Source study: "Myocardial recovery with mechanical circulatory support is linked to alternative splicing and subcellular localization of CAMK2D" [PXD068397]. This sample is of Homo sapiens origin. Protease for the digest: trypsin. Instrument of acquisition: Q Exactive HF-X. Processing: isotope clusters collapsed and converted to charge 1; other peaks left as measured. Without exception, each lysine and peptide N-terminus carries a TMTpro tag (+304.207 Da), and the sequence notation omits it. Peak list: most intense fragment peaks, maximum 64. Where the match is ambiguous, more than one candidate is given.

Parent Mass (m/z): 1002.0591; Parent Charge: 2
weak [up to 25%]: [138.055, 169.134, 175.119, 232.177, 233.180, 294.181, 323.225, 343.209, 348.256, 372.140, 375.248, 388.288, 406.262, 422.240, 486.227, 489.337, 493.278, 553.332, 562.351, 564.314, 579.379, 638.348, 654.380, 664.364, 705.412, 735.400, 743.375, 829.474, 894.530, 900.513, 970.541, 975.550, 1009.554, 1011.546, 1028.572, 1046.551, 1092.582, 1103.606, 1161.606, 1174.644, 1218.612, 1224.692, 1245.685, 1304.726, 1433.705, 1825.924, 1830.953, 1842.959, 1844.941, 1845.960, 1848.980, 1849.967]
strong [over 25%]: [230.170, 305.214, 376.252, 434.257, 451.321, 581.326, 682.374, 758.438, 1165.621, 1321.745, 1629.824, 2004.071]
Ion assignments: no assignments
What it could be: unknown
Measured neutral mass: 2002.104 Da